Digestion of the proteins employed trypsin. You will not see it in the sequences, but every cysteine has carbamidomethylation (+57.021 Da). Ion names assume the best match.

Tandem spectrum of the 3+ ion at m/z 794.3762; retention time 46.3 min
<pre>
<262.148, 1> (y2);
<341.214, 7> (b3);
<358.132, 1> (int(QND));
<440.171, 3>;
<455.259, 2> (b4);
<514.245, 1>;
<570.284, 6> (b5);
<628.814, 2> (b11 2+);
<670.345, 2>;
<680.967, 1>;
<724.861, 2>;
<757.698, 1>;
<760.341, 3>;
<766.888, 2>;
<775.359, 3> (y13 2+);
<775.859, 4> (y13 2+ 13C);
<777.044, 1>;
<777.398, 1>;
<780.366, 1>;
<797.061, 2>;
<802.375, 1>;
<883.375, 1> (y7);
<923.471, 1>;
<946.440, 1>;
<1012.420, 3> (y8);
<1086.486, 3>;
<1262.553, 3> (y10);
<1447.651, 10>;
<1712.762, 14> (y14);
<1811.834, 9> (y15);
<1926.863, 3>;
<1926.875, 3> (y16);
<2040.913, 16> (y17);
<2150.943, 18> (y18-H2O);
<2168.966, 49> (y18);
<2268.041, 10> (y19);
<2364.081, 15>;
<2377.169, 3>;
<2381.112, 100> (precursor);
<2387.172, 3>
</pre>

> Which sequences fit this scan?
LVQNDVYTSVHIEEYEAESR
Estimated probability: 0.99

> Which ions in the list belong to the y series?
y2, y7, y8, y10, y13, y14, y15, y16, y17, y18 and y19.

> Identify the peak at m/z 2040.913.
mz=2040.913; ion=y17; description=the last 17 residues (NDVYTSVHIEEYEAESR), charge 1+